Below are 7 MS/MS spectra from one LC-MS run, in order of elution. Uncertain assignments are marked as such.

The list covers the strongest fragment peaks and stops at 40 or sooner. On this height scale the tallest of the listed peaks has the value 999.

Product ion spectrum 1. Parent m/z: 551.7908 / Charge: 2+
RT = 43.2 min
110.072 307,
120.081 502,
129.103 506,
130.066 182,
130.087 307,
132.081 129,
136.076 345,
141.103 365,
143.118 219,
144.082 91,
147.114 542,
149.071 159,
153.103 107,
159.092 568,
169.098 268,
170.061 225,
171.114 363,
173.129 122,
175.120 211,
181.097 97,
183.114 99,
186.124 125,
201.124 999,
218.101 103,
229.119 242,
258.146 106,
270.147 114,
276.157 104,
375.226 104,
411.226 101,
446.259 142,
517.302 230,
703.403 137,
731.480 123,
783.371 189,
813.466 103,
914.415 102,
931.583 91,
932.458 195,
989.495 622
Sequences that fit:
  IGGGDSVAAVEK - high
Annotation:
y11 989.495
y1 147.114
y1-H2O 129.103
b2 171.114
y1-NH3 130.087
y5 517.302
a2 143.118
y4 446.259
y7 703.403
b2-H2O 153.103
y2-H2O 258.146
y2 276.157
y3 375.226

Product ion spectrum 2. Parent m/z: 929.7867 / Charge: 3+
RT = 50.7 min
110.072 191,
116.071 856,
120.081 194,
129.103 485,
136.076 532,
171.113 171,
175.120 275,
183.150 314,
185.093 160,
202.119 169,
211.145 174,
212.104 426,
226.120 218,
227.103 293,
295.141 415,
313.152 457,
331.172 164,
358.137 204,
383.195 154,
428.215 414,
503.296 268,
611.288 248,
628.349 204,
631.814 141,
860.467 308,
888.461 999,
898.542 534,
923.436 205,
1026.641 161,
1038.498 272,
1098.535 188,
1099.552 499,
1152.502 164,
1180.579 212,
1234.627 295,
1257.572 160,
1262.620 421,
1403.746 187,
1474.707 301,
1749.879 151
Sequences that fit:
  SSRPLSPYPNYPDFKPPTSPMPSQP - fairly high
Annotation:
b8 888.461
y1 116.071
imm. Y 136.076
b10 1099.552
y3-H2O 313.152
internal PN 212.104
b11 1262.620
y4 428.215
internal PL-CO 183.150
a8 860.467
b13 1474.707
a11 1234.627
y2-NH3 227.103
y10 1038.498
internal PPTSPM 611.288
y2-H2O 226.120
b21^2 1180.579
y9-H2O 923.436
b6 628.349
imm. F 120.081
internal PL 211.145
b3 331.172
internal SP 185.093
internal PPTS 383.195
b15 1749.879
b11^2 631.814

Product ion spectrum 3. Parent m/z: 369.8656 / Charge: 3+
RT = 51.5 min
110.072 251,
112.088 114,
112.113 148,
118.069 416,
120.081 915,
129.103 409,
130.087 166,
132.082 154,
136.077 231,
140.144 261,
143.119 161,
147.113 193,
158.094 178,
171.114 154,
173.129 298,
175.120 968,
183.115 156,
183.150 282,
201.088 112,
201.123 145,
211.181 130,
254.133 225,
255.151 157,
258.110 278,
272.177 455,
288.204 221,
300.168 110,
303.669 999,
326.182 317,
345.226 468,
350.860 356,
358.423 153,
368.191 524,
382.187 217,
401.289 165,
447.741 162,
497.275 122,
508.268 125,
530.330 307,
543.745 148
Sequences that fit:
  GGVVALVEGLR with a calcium ion in place of two protons (+37.947 Da) (unlocalised) - fairly high
Annotation:
y1 175.120
y3 345.226
y10^3 350.860
y2 288.204
y1-NH3 158.094
y8^2 447.741
y9^2 497.275
imm. R-NH3 112.088

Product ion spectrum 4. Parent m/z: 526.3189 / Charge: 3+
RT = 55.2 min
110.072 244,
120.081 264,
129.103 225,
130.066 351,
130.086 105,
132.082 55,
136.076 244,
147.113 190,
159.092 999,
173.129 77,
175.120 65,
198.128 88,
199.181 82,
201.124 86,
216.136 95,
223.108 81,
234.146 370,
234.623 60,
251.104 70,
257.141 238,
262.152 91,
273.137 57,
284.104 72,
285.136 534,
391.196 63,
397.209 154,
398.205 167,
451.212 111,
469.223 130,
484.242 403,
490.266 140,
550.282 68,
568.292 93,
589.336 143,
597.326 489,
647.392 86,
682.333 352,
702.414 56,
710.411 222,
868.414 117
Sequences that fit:
  SILHTIPLIVVESR - fairly high
Annotation:
imm. H 110.072
y5 589.336
y4 490.266
y2 262.152
b2 201.124
b6-H2O 647.392
a2 173.129
y1 175.120
y3 391.196
y6 702.414

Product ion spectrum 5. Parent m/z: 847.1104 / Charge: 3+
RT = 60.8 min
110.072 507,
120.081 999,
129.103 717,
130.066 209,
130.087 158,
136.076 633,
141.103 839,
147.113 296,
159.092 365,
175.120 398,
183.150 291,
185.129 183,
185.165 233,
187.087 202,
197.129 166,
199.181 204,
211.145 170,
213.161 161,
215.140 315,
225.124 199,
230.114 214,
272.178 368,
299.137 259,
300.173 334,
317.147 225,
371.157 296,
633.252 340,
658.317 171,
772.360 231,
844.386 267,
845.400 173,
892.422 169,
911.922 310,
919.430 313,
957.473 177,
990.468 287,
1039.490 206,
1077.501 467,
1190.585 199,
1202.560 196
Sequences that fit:
  VLQSMLPIKDEEVVLGQYEGYK selected as M+1 - low
Annotation:
y1-H2O 129.103
imm. Y 136.076
y1 147.113
y7 844.386
a2 185.165
y9-NH3 1039.490
y8 957.473
b2 213.161
y1-NH3 130.087

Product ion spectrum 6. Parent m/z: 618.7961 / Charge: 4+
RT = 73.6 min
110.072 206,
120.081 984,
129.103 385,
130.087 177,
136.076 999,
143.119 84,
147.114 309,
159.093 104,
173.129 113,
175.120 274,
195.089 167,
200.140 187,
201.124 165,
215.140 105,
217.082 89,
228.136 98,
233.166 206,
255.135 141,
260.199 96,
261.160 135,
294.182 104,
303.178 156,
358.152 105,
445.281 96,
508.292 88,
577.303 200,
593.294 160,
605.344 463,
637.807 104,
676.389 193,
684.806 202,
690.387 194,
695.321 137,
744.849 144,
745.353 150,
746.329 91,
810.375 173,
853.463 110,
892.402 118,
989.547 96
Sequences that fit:
  KGYEVLYMVDAIDEYSIGQLK with a calcium ion in place of two protons (+37.947 Da) (unlocalised) - low
Annotation:
imm. Y 136.076
y1-H2O 129.103
y1 147.114
b5 577.303
b6 690.387
y1-NH3 130.087
y14^2 810.375
y13^2+i 745.353
y13^2 744.849
y12^2 695.321
y11^2 637.807
y2 260.199
y4 445.281

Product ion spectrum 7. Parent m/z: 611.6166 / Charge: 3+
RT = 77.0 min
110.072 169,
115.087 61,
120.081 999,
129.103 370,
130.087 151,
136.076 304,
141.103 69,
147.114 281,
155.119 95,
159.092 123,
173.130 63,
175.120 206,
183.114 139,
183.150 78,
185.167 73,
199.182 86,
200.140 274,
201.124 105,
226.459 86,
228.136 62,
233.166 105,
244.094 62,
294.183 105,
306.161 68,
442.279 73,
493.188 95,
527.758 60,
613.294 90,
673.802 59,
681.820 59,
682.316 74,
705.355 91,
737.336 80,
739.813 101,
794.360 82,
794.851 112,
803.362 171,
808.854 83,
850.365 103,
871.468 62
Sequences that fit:
  NLNEAEFEALLQEFK + a calcium ion in place of two protons (+37.947 Da) (site open) - low
Annotation:
imm. F 120.081
y1-H2O 129.103
y1 147.114
a2 200.140
y13^2 803.362
y1-NH3 130.087
y13-NH3^2 794.851
y2 294.183
y13-H2O^2 794.360
y12-H2O^2 737.336
y11^2+i 682.316
internal NE 244.094
b2 228.136
y11^2 681.820

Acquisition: The peptides result from digestion with trypsin. Peptide fragmentation: HCD.